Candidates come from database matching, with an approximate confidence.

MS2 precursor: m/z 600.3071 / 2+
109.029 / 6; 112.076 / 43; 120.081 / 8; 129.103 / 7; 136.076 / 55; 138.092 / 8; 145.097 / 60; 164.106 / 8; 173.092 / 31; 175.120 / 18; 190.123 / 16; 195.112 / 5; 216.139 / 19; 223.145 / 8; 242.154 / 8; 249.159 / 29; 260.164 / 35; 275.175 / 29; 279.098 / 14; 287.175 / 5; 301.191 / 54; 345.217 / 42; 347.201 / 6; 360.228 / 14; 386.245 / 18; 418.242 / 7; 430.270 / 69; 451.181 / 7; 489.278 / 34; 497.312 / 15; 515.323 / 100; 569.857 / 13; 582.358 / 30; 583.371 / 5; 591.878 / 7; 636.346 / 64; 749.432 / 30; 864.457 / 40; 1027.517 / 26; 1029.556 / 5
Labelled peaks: 636.346: y6+; 145.097: a2+; 136.076: imm. Y; 864.457: y8+; 489.278: y5+; 173.092: b2+; 749.432: y7+; 1027.517: y9+; 175.120: y1+; 120.081: imm. F; 451.181: b4+; 418.242: y4+; 347.201: y3+
Putative peptide: TAYDIFAAATR - 99%
Mods: none
Molecular formula: C54H82N14O17
Monoisotopic mass: 1198.5982 Da
Mass error: +1.2 ppm
Explained intensity: 39%
Bond coverage: 8 of 10
Observed mass: 1198.600 Da

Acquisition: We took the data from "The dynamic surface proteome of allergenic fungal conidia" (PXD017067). Proteolytic enzyme: trypsin. Recorded on Q Exactive.